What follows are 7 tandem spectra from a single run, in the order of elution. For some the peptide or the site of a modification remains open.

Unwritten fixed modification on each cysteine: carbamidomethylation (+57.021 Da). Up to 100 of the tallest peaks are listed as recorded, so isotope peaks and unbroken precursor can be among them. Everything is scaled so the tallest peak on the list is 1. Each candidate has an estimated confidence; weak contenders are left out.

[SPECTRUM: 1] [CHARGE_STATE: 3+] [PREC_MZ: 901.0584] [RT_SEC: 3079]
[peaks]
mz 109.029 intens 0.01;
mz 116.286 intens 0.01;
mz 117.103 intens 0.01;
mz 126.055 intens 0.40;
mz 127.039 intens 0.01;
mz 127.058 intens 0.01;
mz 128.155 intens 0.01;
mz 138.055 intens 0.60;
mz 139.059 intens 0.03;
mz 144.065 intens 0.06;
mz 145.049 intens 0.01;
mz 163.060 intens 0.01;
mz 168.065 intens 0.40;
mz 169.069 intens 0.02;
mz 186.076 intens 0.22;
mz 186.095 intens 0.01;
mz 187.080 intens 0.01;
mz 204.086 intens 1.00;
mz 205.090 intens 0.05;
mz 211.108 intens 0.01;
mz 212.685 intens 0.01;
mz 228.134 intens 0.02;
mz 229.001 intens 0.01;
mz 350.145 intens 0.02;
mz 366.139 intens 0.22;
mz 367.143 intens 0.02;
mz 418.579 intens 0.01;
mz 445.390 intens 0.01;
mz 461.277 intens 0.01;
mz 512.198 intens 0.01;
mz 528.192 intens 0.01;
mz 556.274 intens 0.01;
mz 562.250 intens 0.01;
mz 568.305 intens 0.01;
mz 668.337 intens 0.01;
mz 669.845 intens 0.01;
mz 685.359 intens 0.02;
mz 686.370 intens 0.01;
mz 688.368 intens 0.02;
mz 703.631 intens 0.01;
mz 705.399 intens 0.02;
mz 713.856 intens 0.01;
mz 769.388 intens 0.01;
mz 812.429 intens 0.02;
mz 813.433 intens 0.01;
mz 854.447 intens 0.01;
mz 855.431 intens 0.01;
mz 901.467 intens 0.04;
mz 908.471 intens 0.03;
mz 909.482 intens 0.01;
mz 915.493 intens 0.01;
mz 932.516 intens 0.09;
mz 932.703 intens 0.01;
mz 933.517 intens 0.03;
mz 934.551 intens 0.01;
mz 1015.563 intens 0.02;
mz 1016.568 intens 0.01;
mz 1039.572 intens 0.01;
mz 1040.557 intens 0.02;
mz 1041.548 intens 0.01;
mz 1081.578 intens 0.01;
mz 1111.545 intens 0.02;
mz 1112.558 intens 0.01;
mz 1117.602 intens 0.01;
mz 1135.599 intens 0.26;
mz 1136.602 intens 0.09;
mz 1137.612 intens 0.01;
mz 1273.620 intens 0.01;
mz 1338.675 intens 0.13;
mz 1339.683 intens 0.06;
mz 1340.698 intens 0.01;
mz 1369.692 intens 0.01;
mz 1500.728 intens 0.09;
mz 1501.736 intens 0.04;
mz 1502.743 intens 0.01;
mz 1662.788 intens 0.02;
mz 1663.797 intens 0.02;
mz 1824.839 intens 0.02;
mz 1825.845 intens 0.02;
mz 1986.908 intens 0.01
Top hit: VQPFNVTK plus an N-glycan near 1769 Da; its composition is open
Confidence: probable, 90%
Assignments: ox HexNAc fragment 138.055 | ox HexNAc fragment isotope 139.059 | ox HexNAc fragment 144.065 | ox HexNAc-2H2O 168.065 | ox HexNAc-2H2O isotope 169.069 | ox HexNAc-H2O 186.076 | ox HexNAc-H2O isotope 187.080 | ox HexNAc 204.086 | ox HexNAc isotope 205.090 | b(2) 228.134 | ox HexHexNAc 366.139 | ox HexHexNAc isotope 367.143 | ox Hex2HexNAc 528.192 | Y2^2+ 669.845 | b(6) 685.359 | y(6)-NH3 688.368 | y(6) 705.399 | Y0 932.516 | Y0 isotope 933.517 | Y1 1135.599 | Y1 isotope 1136.602 | Y1 2nd isotope 1137.612 | Y2 1338.675 | Y2 isotope 1339.683 | Y2 2nd isotope 1340.698 | Y3 1500.728 | Y3 isotope 1501.736 | Y3 2nd isotope 1502.743 | Y4 1662.788 | Y4 isotope 1663.797 | Y5 1824.839 | Y5 isotope 1825.845

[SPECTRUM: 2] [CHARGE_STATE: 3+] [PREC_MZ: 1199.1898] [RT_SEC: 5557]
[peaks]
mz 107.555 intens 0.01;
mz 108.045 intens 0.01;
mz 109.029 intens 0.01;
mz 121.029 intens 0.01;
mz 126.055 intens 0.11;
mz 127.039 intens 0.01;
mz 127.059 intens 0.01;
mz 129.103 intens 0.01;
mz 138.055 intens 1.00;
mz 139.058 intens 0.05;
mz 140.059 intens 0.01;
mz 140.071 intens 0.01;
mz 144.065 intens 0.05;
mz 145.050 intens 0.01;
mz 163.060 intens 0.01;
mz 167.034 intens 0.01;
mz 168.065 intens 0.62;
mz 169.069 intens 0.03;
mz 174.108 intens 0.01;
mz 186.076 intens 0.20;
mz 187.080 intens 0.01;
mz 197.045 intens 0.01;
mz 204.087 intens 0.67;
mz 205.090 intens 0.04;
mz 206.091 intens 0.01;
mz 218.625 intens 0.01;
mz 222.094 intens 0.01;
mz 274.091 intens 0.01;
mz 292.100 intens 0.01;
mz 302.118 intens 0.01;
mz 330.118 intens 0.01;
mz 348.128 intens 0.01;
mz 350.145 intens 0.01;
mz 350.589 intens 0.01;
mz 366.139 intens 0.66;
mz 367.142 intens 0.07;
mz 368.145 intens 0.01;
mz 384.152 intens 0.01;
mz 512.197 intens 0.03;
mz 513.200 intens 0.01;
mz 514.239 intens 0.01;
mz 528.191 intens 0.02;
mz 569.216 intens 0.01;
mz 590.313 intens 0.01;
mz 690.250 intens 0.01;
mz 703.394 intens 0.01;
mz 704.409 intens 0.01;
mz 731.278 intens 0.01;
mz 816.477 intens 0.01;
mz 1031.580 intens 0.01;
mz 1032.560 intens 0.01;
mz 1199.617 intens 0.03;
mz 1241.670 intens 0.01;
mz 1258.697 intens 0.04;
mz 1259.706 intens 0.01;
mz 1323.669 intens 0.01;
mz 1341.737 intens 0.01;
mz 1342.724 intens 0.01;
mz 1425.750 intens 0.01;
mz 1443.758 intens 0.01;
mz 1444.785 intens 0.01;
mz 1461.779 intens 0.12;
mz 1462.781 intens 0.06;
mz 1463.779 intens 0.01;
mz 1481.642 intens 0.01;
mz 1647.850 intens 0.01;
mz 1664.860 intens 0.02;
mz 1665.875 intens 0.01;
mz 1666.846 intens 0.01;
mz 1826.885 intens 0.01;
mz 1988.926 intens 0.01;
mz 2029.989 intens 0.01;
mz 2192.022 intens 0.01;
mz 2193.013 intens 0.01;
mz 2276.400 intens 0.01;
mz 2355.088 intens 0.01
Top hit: no reliable match

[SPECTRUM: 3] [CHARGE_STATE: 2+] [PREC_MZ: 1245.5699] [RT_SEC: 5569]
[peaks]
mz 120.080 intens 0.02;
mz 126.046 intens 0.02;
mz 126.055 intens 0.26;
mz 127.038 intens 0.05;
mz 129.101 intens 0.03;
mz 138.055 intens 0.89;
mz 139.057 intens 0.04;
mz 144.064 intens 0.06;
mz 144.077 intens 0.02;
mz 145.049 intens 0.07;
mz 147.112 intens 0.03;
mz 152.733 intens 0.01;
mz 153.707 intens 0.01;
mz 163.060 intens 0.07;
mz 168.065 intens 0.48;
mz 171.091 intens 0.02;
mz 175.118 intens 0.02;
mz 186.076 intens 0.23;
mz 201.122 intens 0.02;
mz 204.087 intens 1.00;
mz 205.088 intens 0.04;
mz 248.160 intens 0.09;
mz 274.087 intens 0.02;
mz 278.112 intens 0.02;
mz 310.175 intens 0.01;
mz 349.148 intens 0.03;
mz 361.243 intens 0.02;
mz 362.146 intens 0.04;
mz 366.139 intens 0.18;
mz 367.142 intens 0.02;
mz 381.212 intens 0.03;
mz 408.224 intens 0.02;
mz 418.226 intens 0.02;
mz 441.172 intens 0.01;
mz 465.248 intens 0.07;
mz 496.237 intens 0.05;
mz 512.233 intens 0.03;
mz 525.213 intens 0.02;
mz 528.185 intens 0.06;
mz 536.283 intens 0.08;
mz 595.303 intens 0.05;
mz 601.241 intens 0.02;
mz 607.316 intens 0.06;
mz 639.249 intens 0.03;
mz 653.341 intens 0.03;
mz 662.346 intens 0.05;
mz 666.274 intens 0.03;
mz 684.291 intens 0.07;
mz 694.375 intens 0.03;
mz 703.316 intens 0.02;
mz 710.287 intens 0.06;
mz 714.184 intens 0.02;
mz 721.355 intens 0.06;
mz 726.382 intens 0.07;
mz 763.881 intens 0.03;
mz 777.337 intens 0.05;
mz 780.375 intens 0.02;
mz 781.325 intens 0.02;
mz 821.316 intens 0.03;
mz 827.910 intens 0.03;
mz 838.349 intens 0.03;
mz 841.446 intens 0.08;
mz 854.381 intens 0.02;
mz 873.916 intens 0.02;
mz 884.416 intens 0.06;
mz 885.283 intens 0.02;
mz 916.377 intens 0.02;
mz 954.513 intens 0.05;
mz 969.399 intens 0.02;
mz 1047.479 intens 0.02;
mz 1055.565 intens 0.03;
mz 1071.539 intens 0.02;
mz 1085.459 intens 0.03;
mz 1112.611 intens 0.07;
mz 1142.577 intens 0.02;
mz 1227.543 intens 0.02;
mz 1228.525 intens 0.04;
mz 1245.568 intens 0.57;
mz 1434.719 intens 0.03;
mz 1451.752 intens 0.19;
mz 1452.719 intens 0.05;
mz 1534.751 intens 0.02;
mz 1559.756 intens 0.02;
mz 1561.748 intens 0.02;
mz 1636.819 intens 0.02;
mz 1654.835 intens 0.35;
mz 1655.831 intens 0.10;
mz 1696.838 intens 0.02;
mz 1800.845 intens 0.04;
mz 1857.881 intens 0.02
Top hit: AGPNGTLFVVDAYK carrying about 1038 Da of N-glycan of unsettled composition
Confidence: probable, 90%
Assignments: immonium F 120.080 | y(1)-H2O 129.101 | ox HexNAc fragment 138.055 | ox HexNAc fragment isotope 139.057 | ox HexNAc fragment 144.064 | y(1) 147.112 | ox HexNAc-2H2O 168.065 | ox HexNAc-H2O 186.076 | ox HexNAc 204.087 | ox HexNAc isotope 205.088 | y(2) 310.175 | ox HexHexNAc 366.139 | ox HexHexNAc isotope 367.142 | y(3) 381.212 | y(4) 496.237 | ox Hex2HexNAc 528.185 | y(5) 595.303 | y(12)-H2O^2+ 653.341 | y(12)^2+ 662.346 | y(6) 694.375 | Y0^2+ 726.382 | Y1^2+ 827.910 | y(7) 841.446 | y(8) 954.513 | y(9) 1055.565 | b(11) 1071.539 | y(10) 1112.611 | b(12) 1142.577 | p^2+ 1245.568 | Y0 1451.752 | Y1 1654.835 | Y1 isotope 1655.831 | Y2 1857.881

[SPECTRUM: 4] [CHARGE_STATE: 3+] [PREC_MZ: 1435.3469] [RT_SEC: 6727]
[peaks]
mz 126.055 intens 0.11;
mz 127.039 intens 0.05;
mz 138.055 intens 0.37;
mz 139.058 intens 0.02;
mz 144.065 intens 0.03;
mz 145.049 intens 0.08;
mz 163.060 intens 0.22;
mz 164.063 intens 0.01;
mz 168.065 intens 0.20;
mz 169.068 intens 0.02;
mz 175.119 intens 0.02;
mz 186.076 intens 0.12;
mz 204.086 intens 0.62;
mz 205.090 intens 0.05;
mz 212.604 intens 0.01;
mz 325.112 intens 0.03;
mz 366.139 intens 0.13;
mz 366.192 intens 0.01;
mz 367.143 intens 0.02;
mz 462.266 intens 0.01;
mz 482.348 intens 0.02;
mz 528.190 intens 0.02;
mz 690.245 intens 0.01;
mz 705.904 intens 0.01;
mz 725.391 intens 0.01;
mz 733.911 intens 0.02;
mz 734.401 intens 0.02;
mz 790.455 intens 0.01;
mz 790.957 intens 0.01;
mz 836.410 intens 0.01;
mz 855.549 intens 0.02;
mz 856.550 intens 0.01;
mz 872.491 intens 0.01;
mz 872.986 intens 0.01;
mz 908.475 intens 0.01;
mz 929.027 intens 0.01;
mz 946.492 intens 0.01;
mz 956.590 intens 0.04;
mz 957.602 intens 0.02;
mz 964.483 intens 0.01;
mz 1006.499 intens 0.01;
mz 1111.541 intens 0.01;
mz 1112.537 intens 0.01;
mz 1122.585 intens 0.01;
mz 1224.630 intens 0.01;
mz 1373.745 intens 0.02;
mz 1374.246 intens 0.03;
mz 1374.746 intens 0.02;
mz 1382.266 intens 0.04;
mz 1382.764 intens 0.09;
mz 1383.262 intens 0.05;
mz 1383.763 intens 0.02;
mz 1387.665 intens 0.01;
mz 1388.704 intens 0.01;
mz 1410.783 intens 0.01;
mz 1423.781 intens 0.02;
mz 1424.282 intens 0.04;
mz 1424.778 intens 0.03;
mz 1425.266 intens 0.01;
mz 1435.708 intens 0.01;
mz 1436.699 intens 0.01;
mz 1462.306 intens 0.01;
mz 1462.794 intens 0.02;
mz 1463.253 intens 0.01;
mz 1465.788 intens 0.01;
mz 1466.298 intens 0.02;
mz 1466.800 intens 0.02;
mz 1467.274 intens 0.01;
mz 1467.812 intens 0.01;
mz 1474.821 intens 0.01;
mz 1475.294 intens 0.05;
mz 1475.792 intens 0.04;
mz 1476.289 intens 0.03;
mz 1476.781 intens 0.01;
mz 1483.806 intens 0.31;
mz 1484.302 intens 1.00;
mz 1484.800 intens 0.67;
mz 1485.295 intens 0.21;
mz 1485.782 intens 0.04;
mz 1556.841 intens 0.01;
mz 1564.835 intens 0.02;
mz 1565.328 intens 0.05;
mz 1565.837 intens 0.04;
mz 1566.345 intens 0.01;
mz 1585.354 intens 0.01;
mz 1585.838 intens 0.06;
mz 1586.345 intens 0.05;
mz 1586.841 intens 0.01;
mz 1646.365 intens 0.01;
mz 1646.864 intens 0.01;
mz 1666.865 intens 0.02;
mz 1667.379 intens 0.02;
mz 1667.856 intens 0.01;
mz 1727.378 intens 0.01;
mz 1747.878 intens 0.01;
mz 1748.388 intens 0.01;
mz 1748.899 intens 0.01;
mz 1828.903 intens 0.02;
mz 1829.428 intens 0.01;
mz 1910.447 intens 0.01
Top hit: VILRPYLTPNNQGLYIFQGN(HexNAc2Hex7)STVR
Confidence: probable, 90%
Calculated monoisotopic mass: 4303.0153 Da | Error: +0.8 ppm | Matched intensity: 72%
Assignments: ox HexNAc fragment 138.055 | ox HexNAc fragment isotope 139.058 | ox HexNAc fragment 144.065 | ox HexNAc-2H2O 168.065 | ox HexNAc-2H2O isotope 169.068 | y(1) 175.119 | ox HexNAc-H2O 186.076 | ox HexNAc 204.086 | ox HexNAc isotope 205.090 | ox HexHexNAc 366.139 | ox HexHexNAc isotope 367.143 | b(4) 482.348 | ox Hex2HexNAc 528.190 | b(13)^2+ 733.911 | b(7) 855.549 | b(7) isotope 856.550 | b(8) 956.590 | Y0^2+ 1382.266 | Y0^2+ isotope 1382.764 | Y0^2+ 2nd isotope 1383.262 | Y0^2+ 3rd isotope 1383.763 | Y1^2+ 1483.806 | Y1^2+ isotope 1484.302 | Y1^2+ 2nd isotope 1484.800 | Y1^2+ 3rd isotope 1485.295 | Y2^2+ 1585.354

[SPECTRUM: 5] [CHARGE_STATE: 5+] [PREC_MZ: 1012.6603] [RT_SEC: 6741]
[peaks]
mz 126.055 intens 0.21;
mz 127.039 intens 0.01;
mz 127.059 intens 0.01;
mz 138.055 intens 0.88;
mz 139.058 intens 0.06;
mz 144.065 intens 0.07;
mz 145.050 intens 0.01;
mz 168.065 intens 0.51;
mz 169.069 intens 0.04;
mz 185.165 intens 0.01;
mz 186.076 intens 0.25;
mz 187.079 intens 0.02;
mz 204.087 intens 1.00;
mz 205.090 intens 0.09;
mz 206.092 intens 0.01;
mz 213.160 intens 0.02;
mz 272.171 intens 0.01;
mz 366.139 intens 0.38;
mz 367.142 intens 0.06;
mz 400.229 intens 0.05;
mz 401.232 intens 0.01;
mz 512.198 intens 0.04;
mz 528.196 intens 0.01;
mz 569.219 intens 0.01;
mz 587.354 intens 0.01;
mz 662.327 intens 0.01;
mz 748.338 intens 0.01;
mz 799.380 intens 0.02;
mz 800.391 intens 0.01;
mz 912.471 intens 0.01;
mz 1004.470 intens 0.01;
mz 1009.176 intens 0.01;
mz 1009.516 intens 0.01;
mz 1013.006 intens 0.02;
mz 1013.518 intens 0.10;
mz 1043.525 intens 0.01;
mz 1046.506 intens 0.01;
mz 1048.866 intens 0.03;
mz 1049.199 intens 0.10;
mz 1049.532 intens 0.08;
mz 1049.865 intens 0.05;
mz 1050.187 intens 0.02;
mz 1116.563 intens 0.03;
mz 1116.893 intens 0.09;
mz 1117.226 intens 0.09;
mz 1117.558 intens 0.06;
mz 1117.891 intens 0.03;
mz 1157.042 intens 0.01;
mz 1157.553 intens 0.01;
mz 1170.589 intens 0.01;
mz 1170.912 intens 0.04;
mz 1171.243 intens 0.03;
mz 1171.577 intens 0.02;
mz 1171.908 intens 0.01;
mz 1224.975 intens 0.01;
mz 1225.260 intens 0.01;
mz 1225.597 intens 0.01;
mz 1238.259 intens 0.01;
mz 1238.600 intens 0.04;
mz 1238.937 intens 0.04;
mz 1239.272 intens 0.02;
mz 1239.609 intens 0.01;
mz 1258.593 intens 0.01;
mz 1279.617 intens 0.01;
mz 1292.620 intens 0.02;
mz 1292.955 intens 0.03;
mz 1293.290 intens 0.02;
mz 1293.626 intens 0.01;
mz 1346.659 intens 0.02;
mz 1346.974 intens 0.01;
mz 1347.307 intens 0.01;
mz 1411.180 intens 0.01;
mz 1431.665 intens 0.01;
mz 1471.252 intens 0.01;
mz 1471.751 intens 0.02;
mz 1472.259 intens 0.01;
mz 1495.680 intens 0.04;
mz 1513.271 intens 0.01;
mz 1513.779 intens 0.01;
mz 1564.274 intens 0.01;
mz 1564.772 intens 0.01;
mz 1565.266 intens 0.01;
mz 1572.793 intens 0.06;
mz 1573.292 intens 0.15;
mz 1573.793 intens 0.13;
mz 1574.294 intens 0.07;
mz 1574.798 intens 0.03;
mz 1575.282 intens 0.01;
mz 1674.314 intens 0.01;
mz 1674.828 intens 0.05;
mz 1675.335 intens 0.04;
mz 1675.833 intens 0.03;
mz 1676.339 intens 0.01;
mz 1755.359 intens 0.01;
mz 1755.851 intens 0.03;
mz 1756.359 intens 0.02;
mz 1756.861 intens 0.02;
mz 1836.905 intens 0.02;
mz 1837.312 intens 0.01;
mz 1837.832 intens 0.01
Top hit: unassigned

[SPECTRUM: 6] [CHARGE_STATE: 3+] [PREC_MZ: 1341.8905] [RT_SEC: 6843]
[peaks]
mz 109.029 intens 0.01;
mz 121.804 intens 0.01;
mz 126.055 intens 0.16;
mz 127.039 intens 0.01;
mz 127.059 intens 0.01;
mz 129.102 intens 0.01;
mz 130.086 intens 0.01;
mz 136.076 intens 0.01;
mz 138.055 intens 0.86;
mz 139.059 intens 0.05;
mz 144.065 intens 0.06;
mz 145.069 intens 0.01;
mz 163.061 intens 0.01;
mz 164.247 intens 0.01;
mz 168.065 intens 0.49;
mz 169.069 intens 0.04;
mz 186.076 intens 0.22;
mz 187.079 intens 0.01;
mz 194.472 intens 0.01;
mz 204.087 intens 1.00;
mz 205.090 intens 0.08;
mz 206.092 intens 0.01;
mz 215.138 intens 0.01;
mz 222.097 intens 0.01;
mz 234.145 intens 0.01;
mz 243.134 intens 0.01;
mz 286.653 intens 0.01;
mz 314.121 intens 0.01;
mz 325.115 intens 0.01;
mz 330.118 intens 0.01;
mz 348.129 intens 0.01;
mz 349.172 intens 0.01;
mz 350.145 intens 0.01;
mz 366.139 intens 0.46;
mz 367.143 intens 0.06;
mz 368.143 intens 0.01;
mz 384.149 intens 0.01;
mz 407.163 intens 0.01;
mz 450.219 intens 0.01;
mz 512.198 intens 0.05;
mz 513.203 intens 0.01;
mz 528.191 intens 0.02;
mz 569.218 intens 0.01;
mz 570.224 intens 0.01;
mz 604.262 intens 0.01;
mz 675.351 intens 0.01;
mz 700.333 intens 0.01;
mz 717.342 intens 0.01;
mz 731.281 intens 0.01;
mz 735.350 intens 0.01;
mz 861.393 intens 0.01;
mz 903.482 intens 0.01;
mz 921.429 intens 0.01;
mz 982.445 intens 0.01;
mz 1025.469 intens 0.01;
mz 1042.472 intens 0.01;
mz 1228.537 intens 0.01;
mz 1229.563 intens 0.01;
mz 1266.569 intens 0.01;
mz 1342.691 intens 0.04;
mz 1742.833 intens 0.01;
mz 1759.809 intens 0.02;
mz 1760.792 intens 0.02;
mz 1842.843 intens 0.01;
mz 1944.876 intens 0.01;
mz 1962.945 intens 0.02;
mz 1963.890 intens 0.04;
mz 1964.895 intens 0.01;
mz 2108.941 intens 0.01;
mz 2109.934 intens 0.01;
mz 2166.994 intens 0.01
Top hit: no confident match

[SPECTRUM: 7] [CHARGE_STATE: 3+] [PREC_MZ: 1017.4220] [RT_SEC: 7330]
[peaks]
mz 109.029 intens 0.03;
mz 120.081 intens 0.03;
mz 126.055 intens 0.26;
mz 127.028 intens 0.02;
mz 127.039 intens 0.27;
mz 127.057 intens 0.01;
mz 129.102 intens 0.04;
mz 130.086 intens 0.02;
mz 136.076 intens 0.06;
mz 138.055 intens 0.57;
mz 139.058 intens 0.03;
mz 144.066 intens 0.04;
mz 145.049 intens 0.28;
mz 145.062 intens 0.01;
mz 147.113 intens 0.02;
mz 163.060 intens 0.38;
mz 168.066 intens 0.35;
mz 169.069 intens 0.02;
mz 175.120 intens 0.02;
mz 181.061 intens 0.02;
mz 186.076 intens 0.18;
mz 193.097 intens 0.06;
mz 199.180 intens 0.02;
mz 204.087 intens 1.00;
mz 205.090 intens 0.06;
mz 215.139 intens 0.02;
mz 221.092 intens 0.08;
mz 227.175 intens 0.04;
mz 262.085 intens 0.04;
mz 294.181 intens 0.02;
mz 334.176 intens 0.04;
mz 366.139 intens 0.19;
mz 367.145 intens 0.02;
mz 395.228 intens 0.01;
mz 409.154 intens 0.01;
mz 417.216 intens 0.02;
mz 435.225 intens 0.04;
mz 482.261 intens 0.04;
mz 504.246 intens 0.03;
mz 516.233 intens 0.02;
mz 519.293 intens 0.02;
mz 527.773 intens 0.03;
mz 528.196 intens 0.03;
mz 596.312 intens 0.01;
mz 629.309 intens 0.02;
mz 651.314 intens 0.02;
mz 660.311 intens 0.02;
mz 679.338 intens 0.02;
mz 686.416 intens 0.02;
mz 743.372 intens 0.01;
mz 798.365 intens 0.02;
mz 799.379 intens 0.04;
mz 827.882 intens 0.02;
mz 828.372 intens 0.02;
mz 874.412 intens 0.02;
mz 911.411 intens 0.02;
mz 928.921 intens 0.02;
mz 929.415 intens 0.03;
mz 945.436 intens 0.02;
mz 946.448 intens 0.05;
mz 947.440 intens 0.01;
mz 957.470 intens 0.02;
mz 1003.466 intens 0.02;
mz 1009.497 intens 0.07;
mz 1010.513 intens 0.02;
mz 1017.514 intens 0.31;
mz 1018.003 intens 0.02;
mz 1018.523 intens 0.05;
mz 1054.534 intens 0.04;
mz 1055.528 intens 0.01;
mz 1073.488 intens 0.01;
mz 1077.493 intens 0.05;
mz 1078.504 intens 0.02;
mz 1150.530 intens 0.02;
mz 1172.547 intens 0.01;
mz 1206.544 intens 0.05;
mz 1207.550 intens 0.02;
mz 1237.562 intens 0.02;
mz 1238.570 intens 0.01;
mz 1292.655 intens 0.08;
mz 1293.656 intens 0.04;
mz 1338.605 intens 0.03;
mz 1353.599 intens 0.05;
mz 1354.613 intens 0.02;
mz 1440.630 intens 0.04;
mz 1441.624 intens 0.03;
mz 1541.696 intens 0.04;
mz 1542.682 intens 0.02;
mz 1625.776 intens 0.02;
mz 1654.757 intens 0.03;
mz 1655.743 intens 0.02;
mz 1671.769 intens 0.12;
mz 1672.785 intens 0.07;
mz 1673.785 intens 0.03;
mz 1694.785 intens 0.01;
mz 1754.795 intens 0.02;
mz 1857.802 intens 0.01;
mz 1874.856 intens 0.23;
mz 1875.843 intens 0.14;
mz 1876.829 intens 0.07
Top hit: GYLTSFEMFN(HexNAc2Hex6)STFK
Confidence: probable, 90%
Calculated monoisotopic mass: 3049.2407 Da | Error: +1.1 ppm | Matched intensity: 55%
Assignments: immonium F 120.081 | y(1)-H2O 129.102 | y(1)-NH3 130.086 | immonium Y 136.076 | ox HexNAc fragment 138.055 | ox HexNAc fragment isotope 139.058 | ox HexNAc fragment 144.066 | y(1) 147.113 | ox HexNAc-2H2O 168.066 | ox HexNAc-2H2O isotope 169.069 | ox HexNAc-H2O 186.076 | a(2) 193.097 | ox HexNAc 204.087 | ox HexNAc isotope 205.090 | int(LT) 215.139 | b(2) 221.092 | y(2) 294.181 | b(3) 334.176 | ox HexHexNAc 366.139 | ox HexHexNAc isotope 367.145 | y(3) 395.228 | b(4)-H2O 417.216 | b(4) 435.225 | y(4) 482.261 | b(5)-H2O 504.246 | ox Hex2HexNAc 528.196 | y(5) 596.312 | b(6)-H2O 651.314 | y(6) 743.372 | b(7) 798.365 | y(13)-NH3^2+ 799.379 | y(7) 874.412 | b(8)-H2O 911.411 | b(8) 929.415 | y(8) 1003.466 | y(9) 1150.530 | y(10) 1237.562 | y(10) isotope 1238.570 | y(11) 1338.605 | Y0 1671.769 | Y0 isotope 1672.785 | Y0 2nd isotope 1673.785 | Y1 1874.856

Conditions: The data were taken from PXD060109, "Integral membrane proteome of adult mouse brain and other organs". The sample material stems from Mus musculus. The sample: genotype: wild type; material: kidney; extract: integral membrane fraction (carbonate-extracted); time: adult. The proteins underwent trypsin digestion.